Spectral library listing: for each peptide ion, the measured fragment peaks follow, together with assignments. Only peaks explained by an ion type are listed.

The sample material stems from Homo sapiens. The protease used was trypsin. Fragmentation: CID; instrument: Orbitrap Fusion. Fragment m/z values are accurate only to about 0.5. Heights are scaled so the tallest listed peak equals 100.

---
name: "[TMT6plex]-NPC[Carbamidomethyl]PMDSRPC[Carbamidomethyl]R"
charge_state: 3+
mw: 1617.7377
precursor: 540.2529
Mz: [337.87, 343.97, 431.85, 432.81, 509.56, 515.88, 600.84, 637.85, 722.41, 943.99, 944.95]
intensity: [100, 15, 24, 9, 12, 9, 15, 20, 8, 66, 31]
label: ["y_5^2", "b_1", "y_3", "y_3+i", "y_8^2", "b_7^2", "b_3", "y_10^2", "b_10^2", "b_6", "b_6+i"]
Match probability: 0.90

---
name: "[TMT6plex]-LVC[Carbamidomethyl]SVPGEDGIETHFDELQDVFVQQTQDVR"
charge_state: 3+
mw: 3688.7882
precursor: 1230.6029
Mz: [688.98, 788.05, 788.98, 874.00, 973.12, 993.65, 1058.08, 1071.15, 1120.21, 1121.14, 1178.62, 1186.20, 1187.18, 1219.18, 1252.73, 1285.26, 1310.24, 1334.31, 1451.87, 1462.47, 1463.41, 1485.37, 1536.86, 1651.51, 1708.98]
intensity: [20, 82, 23, 25, 22, 31, 21, 33, 52, 41, 31, 100, 81, 38, 35, 50, 24, 20, 28, 22, 20, 19, 19, 25, 79]
label: ["b_4", "b_5", "b_5+i", "y_7", "y_8", "b_16^2", "b_17^2", "b_8", "y_9", "y_9+i", "b_19^2", "b_9", "b_9+i", "y_10", "y_21^2", "b_21^2", "y_22^2", "y_11", "y_25^2", "y_12", "y_12+i", "b_12", "b_25^2", "b_27^2", "b_28^2"]
Match probability: 0.99